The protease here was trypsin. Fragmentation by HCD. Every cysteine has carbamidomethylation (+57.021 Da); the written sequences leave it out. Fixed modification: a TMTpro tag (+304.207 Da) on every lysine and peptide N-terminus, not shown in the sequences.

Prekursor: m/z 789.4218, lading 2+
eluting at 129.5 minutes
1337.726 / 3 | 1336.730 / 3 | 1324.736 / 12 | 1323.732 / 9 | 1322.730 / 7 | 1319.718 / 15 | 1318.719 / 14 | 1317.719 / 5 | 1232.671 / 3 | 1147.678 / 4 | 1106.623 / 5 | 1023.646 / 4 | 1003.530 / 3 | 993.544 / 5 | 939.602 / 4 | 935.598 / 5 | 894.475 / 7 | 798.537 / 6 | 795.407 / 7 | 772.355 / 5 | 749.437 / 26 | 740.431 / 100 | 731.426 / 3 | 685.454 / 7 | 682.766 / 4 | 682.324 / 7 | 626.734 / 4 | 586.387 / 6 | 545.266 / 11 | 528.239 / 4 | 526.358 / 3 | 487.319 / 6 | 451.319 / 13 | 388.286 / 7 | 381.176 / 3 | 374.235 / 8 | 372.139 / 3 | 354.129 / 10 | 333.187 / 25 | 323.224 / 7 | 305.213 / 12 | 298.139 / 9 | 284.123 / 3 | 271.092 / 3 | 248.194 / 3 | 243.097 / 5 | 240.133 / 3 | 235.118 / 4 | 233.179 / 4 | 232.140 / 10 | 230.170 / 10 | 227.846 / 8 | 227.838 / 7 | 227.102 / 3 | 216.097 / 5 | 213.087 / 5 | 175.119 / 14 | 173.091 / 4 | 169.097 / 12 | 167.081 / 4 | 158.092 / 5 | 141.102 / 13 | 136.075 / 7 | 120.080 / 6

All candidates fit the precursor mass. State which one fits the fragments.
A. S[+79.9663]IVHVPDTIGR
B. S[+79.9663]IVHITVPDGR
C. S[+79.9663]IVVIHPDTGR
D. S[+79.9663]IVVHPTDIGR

Best fit: C
Matched b and y ion counts: 5 for A, 5 for B, 9 for C and 6 for D.

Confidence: confident, 99%
Matched peaks: 158.092 y1-NH3, 175.119 y1, 213.087 int(PD), 232.140 y2, 235.118 int(HP), 305.213 intact tag, 333.187 y3, 487.319 b2-H3PO4, 528.239 y5-NH3, 545.266 y5, 586.387 b3-H3PO4, 682.324 y6, 685.454 b4-H3PO4, 740.431 p-H3PO4^2, 795.407 y7, 798.537 b5-H3PO4, 894.475 y8, 935.598 b6-H3PO4, 993.544 y9, 1106.623 y10, 1147.678 b8-H3PO4